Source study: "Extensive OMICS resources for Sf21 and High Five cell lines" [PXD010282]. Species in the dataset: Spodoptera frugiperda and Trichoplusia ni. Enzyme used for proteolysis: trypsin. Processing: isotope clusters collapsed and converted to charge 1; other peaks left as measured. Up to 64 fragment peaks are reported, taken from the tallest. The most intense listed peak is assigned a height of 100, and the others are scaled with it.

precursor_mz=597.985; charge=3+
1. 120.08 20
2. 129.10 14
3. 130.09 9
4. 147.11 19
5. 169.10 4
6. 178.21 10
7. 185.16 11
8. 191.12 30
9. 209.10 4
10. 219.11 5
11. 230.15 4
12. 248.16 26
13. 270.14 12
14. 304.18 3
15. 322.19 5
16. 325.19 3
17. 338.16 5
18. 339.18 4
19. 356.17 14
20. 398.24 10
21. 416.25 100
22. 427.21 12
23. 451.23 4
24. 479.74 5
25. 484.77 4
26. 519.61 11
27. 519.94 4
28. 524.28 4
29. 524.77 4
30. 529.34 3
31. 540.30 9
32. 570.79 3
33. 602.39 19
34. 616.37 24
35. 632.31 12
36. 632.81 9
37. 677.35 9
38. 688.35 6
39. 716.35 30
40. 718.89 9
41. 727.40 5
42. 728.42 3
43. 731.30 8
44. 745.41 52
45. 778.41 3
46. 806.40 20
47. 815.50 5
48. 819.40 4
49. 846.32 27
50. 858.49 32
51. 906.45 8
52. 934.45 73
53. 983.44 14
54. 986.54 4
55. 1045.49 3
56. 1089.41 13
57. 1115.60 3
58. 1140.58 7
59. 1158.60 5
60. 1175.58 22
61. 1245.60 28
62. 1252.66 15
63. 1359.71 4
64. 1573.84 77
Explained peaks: [(147.11, "y1 +K"), (248.16, "y2 +T"), (416.25, "y4 +PA"), (529.34, "y5 +I"), (616.37, "y6 +S"), (745.41, "y7 +E"), (858.49, "y8 +I"), (986.54, "y9 +Q"), (1115.60, "y10 +E"), (1252.66, "y11 +H"), (718.89, "y13++ +AL"), (1573.84, "y14 +H"), (219.11, "b2 +AF"), (356.17, "b3 +H"), (427.21, "b4 +A"), (540.30, "b5 +L"), (677.35, "b6 +H"), (339.18, "b6++"), (806.40, "b7 +E"), (934.45, "b8 +Q"), (524.28, "b9++ +I"), (632.31, "b11++ +ES"), (129.10, "y1-H2O"), (130.09, "y1-NH3"), (230.15, "y2-H2O"), (398.24, "y4-H2O"), (727.40, "y7-H2O"), (484.77, "y9-H2O++"), (778.41, "y14-H2O++"), (338.16, "b3-H2O"), (1245.60, "b11-H2O"), (191.12, "a2"), (169.10, "internal-PA"), (209.10, "internal-HA"), (270.14, "internal-PAT"), (322.19, "internal-HAL"), (451.23, "internal-ALHE"), (120.08, "imm F")]
Top hit: AFHALHEQIESIPATK, probability 99%
Modifications: none | Molecular formula: C81H126N22O24 | Calculated mass: 1790.9315 Da | Share of listed intensity explained: 74% | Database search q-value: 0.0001 | Measured neutral mass: 1790.933 Da | Residues whose order the peaks leave open: A1-F2, P13-A14